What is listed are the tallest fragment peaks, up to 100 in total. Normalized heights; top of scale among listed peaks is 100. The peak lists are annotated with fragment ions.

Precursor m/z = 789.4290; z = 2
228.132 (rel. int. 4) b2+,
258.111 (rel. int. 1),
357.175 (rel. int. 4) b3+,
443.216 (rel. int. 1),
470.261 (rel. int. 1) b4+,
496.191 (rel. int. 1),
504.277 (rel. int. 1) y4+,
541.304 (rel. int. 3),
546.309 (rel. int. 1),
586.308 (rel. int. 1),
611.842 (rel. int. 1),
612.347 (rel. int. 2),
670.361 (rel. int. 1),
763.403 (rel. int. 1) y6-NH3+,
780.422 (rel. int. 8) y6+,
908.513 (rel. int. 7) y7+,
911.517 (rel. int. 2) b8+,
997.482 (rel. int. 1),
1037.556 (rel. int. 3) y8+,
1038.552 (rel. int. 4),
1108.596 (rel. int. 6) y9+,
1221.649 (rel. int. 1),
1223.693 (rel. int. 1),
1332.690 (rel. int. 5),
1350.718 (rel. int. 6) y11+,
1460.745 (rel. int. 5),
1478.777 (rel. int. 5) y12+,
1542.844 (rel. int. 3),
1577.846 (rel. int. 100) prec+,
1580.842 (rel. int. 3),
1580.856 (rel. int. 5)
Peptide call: VQELAEKLYSELR
Assignment confidence: 99%
Competing matches: nothing close
PTMs: none
Monoisotopic mass: 1576.8461 Da
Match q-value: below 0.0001
Protein match: Proline--tRNA ligase (proS, Q8X8W2)
Position in protein: 489-501
Protein's organism: Escherichia coli
Measured neutral mass: 1576.843 Da
Order taken from the database: S10-R13

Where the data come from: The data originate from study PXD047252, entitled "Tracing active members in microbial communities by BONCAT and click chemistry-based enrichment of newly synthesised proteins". Species listed for the study: Saccharomyces cerevisiae and Escherichia coli str. K-12 substr. W3110. Experimental condition: extract: newly synthesised protein eluate (amino acid-blocked streptavidin beads). Digestion enzyme: trypsin. MS/MS acquired on Bruker Daltonics timsTOF series.